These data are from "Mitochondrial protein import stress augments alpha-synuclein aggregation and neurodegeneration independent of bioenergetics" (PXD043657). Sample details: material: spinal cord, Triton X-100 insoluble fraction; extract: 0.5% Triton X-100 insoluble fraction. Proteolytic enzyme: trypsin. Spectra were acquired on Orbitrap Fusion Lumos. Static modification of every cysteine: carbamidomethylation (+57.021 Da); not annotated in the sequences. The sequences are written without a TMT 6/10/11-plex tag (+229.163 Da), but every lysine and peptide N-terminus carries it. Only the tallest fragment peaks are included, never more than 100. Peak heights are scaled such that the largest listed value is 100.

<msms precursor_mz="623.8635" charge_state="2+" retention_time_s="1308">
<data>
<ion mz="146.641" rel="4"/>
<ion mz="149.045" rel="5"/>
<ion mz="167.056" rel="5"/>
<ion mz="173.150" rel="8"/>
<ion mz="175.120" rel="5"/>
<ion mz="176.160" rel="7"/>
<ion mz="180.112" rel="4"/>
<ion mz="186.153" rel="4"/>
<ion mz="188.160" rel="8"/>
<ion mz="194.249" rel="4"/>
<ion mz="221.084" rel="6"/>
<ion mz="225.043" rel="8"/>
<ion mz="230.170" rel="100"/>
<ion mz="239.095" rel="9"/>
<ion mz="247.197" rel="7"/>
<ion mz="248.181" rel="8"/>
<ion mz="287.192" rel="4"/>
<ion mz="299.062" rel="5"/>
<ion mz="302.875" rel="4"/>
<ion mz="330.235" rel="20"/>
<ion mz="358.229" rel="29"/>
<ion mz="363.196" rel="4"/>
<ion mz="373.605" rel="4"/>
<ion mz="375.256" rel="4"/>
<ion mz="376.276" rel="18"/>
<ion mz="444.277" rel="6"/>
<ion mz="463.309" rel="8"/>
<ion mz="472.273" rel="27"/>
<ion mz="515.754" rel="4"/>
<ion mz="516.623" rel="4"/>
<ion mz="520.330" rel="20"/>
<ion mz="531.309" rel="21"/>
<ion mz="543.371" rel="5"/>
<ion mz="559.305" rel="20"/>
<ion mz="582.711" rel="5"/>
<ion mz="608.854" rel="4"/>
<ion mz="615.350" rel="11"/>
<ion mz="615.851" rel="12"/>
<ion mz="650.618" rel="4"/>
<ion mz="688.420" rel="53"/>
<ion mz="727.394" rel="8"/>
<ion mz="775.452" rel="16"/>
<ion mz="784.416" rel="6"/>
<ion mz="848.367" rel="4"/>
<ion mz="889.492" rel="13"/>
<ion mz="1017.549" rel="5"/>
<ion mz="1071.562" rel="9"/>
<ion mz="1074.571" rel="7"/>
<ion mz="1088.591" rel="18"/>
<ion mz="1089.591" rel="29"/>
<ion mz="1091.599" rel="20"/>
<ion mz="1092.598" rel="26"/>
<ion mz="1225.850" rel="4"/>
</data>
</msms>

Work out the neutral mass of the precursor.
Applying (m/z − 1.00728) × 2 yields 1245.712 Da.

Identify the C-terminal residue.
K, that is, lysine.

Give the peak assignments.
- y(1) +K, 376.276
- y(2) +S, 463.309
- y(3) +G, 520.330
- y(5) +PA, 688.420
- y(6) +S, 775.452
- y(7) +N, 889.492
- b(1) +Q, 358.229
- b(2) +N, 472.273
- b(3) +S, 559.305
- b(5) +PA, 727.394
- b(6) +G, 784.416
- a(1), 330.235
- a(2), 444.277
- a(3), 531.309
- parent-NH3^2+, 615.350
- tag ion, 230.170
- parent-NH3^2+ iso1, 615.851

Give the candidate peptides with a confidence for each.
QNSPAGSK (99%)

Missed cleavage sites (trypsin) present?
Missed sites: 0.

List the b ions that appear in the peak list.
b1, b2, b3, b5 and b6.

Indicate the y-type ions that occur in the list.
y1, y2, y3, y5, y6 and y7.

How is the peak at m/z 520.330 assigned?
The m/z 520.330 peak is y(3), meaning the last 3 residues (GSK), charge 1+.